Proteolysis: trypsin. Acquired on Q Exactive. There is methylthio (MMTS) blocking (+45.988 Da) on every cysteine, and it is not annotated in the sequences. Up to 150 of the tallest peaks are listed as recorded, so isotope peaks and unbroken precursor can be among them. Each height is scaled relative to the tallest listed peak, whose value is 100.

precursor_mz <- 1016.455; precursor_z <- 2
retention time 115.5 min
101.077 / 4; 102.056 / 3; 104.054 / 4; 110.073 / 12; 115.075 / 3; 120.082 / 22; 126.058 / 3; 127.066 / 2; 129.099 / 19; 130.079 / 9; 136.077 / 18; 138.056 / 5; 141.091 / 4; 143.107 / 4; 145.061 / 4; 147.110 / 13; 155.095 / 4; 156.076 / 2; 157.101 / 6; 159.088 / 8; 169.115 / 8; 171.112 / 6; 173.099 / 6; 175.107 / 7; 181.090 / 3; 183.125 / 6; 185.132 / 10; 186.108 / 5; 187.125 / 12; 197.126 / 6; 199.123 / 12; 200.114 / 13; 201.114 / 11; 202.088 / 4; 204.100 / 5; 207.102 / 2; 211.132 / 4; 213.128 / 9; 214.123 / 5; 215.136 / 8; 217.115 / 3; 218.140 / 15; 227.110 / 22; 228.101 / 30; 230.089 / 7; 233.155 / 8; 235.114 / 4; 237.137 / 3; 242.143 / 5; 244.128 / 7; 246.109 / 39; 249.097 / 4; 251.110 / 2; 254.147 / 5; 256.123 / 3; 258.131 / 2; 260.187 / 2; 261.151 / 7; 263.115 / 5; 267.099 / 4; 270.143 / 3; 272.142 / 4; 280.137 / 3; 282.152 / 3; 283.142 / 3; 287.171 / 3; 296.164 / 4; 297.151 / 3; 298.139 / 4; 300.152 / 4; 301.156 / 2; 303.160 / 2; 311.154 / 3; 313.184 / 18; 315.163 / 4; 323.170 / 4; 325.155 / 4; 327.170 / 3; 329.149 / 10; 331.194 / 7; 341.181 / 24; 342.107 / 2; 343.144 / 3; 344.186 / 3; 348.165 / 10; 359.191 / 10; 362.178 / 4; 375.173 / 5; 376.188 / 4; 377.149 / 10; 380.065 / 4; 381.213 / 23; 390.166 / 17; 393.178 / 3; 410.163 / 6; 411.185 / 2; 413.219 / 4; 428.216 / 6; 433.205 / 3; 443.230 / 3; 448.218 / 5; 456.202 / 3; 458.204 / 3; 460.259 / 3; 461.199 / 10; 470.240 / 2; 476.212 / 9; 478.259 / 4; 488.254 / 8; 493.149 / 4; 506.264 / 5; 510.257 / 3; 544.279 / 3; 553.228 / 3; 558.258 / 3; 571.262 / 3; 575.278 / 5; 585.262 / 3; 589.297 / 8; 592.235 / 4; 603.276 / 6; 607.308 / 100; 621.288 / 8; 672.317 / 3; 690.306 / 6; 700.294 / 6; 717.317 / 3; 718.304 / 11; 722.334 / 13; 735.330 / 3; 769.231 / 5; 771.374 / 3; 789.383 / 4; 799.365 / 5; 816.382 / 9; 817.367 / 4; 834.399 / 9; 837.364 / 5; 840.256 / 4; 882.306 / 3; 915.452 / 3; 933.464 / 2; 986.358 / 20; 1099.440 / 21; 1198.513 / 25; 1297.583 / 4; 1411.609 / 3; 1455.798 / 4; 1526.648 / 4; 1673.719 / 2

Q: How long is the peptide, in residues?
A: 18 amino acid residues.

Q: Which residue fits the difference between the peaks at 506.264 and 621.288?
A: Peak-to-peak difference 115.024; matches aspartate (D), residue mass 115.027.

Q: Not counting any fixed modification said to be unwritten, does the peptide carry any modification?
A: No, none to report.

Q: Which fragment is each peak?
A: 102.06 immonium E; 120.08 immonium F; 136.08 immonium Y; 145.06 b2; 246.11 b3; 313.18 internal NVV; 341.18 b4-H2O; 359.19 b4; 376.19 internal LFD; 381.21 y3; 390.17 internal PEY; 428.22 internal DNVV; 476.21 internal FDNV; 488.25 b5-H2O; 506.26 b5; 510.26 y4; 589.30 y5-H2O; 603.28 b6-H2O; 607.31 y5; 621.29 b6; 717.32 b7-H2O; 718.30 b7-NH3; 722.33 y6; 735.33 b7; 816.38 b8-H2O; 817.37 b8-NH3; 834.40 b8; 837.36 y7; 915.45 b9-H2O; 933.46 b9; 986.36 y8; 1099.44 y9; 1198.51 y10; 1297.58 y11; 1526.65 y13; 1673.72 y14

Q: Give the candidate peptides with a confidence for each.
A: SGTLFDNVVICDDPEYAK
P(correct): 0.99

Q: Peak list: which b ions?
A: b2, b3, b4, b5, b6, b7, b8 and b9.